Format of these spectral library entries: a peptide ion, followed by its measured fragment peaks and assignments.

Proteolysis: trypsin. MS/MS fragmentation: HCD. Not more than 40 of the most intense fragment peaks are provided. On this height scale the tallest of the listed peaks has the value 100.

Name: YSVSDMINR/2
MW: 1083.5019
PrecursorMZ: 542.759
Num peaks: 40
104.05 3 imm M
119.05 3
129.10 2
136.08 100 imm Y
157.10 6
159.11 12 internal SV-CO
175.09 2
175.12 11 y1
178.09 9
183.15 3
185.09 6
187.11 5 internal SV
216.07 3
223.11 36 a2
227.28 6
233.09 12 b2-H2O
251.10 23 b2
272.14 6 y2-NH3
289.16 6 y2
298.18 2
300.16 2
302.14 2 internal VSD
332.16 4 b3-H2O
334.11 4 internal SDM
375.20 4
402.25 6 y3
447.19 2 internal SDMI
488.28 2
499.29 2
533.29 35 y4
648.31 20 y5
717.34 3 y6-H2O
718.32 2 y6-NH3
735.35 75 y6
787.43 8
834.41 46 y7
900.52 3
903.43 4 y8-H2O
921.45 42 y8
931.44 2
Match confidence: 99%

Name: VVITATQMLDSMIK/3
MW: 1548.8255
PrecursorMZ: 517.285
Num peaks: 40
101.07 47 imm Q
104.05 73 imm M
110.07 15
120.08 59
129.07 14
129.10 24 y1-H2O
130.09 20 y1-NH3
136.08 26
145.10 13 internal TA-CO
147.11 38 y1
171.15 100 a2
173.09 14 internal TA
175.12 18
185.16 16
187.14 19 internal IT-CO
197.13 22 internal IT-H2O
199.14 55 b2
215.14 27 internal IT
217.14 12
227.27 16
229.12 14 internal LD
230.11 18 internal TQ
260.20 38 y2
268.17 13
284.18 12
316.10 17 internal DSM-H2O
316.15 13 internal LDS
334.11 13 internal DSM
353.22 11
369.21 15
395.27 13 b4-H2O
413.27 16 b4
447.19 15 internal MLDS
466.30 13 b5-H2O
478.27 45 y4
593.30 64 y5
637.33 16
706.38 61 y6
837.42 47 y7
948.45 19 y8-NH3
Match confidence: 99%